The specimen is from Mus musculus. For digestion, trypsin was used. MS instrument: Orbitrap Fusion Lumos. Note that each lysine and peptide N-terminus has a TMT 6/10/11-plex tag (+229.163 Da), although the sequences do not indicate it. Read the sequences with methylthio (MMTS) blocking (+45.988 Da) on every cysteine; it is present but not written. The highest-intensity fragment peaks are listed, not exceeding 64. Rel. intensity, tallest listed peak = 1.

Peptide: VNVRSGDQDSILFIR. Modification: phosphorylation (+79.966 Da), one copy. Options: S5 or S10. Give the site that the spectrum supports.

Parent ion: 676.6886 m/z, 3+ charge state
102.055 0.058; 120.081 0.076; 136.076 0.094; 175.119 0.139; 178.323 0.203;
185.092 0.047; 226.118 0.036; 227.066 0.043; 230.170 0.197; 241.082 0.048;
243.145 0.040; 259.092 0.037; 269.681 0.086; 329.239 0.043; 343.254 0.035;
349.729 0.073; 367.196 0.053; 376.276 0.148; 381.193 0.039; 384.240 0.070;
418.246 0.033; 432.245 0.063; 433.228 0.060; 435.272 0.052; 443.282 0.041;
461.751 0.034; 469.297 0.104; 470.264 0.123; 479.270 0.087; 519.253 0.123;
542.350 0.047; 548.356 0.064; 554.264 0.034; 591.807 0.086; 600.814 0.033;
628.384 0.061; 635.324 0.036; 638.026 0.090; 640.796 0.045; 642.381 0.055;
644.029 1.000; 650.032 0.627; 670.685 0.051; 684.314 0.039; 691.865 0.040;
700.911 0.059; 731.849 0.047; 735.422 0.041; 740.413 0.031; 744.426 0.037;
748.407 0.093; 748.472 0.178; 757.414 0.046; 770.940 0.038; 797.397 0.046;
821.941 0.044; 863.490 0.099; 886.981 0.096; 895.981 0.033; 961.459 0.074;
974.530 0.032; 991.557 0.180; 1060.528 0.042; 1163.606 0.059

The modification is located at S5, i.e. VNVRS(ph)GDQDSILFIR. For b7²⁺ at 519.253, y6 at 748.472 and y8 at 991.557, S5 gives a match and placement on S10 gives none.

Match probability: 99%
Ion assignments:
175.119 y1
435.272 y3
548.356 y4
748.472 y6
991.557 y8
1163.606 y10
329.239 b1
443.282 b2
542.350 b3
349.729 b4²⁺
433.228 b5²⁺
519.253 b7²⁺
640.796 b9²⁺
684.314 b10²⁺
797.397 b12²⁺
418.246 y3-NH3
974.530 y8-NH3
384.240 b5-H3PO4²⁺
470.264 b7-H3PO4²⁺
591.807 b9-H3PO4²⁺
635.324 b10-H3PO4²⁺
691.865 b11-H3PO4²⁺
731.849 b11-H2O²⁺
748.407 b12-H3PO4²⁺
821.941 b13-H3PO4²⁺
644.029 parent-H3PO4³⁺
670.685 parent-H2O³⁺
120.081 imm(F)
230.170 cleaved tag